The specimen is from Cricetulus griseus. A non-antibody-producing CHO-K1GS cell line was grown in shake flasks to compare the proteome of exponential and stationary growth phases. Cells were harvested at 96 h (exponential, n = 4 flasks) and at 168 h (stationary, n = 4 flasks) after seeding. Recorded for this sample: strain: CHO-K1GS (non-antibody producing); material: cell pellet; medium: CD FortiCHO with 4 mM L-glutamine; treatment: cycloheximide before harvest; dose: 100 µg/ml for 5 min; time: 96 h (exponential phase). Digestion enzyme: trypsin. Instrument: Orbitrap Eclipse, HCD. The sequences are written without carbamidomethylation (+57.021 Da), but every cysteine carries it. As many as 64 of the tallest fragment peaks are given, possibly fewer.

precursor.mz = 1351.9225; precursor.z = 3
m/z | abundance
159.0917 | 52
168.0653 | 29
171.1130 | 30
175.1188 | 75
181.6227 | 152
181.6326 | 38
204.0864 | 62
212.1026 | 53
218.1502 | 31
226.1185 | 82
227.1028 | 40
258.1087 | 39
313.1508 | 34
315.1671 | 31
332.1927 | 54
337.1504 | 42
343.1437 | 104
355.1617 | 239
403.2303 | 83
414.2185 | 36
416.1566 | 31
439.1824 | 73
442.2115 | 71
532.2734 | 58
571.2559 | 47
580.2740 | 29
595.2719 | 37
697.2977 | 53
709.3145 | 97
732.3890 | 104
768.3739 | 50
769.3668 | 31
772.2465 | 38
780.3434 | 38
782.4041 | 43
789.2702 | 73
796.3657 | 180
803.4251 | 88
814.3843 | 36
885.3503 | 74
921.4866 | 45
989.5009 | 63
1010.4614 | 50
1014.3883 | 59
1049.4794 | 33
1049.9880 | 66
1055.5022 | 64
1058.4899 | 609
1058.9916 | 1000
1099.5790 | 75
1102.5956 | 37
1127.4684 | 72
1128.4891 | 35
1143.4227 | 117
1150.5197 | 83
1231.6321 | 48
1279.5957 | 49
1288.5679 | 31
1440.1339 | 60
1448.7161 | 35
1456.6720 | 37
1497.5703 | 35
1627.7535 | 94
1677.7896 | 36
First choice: DNWEDEPQEPQEPNMVPPEDTETDELWASLEANAK (90%)
PTMs: none; Molecular formula: C173H253N43O68S; Error: +1.8 ppm; Matched intensity: 64%; Neutral mass: 4052.746 Da
Explained peaks: [(159.0917, "imm W"), (218.1502, "y2"), (315.1671, "y3-NH3"), (332.1927, "y3"), (337.1504, "EPQ-H2O internal"), (343.1437, "PNM internal"), (355.1617, "EPQ internal"), (403.2303, "y4"), (416.1566, "b3"), (439.1824, "PPED internal"), (442.2115, "PNMV internal"), (532.2734, "y5"), (580.2740, "PQEPQ internal"), (697.2977, "PQEPNM internal"), (709.3145, "PQEPQE internal"), (732.3890, "y7"), (772.2465, "b6-NH3"), (789.2702, "b6"), (803.4251, "y8"), (989.5009, "y9"), (1014.3883, "b8"), (1049.4794, "y19-H2O++"), (1049.9880, "y19-H2O++ isotope"), (1058.4899, "y19++"), (1058.9916, "y19++ isotope"), (1102.5956, "y10"), (1143.4227, "b9"), (1231.6321, "y11"), (1497.5703, "b12"), (1677.7896, "y15")]